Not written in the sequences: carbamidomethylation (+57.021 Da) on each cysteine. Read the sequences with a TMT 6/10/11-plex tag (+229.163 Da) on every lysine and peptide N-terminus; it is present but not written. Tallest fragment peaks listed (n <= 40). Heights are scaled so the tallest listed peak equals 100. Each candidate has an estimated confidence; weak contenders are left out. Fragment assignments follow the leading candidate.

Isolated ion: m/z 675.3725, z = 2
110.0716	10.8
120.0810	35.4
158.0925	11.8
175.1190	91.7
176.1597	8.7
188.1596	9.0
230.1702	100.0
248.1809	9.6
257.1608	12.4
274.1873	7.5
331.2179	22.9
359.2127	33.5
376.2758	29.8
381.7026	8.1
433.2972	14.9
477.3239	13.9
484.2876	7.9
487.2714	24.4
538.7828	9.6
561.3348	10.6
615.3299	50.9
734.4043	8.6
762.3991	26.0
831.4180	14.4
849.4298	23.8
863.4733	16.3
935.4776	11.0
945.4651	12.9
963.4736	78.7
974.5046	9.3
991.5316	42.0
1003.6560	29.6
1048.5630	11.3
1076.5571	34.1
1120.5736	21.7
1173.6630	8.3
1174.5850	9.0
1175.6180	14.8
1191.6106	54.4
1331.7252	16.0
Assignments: intact tag (230.17); y1 (175.12); b6 (963.47); b3 (615.33); y8 (991.53); imm. F (120.08); b7 (1076.56); b1 (359.21); b4 (762.40); b2 (487.27); b5 (849.43); a1 (331.22); y7 (863.47); b8 (1175.62); b5-H2O (831.42); b6-H2O (945.47); y2-NH3 (257.16); y1-NH3 (158.09); a7 (1048.56); a6 (935.48); y8-NH3 (974.50); a4 (734.40); y4-NH3 (484.29); y2 (274.19)
Likeliest peptide: EQQFSNLVR (confidence 99%)
Elemental formula: C56[13C]4H97N16[15N]O18
Mass error: +0.2 ppm
Backbone bonds with an ion: 8 of 8
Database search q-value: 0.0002

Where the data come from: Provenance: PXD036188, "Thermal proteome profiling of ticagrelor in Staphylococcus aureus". The sample originates from Staphylococcus aureus. Cells or lysate treated with ticagrelor doses, heated across a temperature range; soluble protein collected, processed by modified SP3, trypsin-digested, TMT-labelled, analysed by shotgun LC-MS/MS on a Q Exactive Orbitrap. Conditions of this sample: tmt mix: ticagrelor doses and temperatures (2D thermal proteome profiling). Protein cleavage by trypsin. Spectra were acquired on Q Exactive.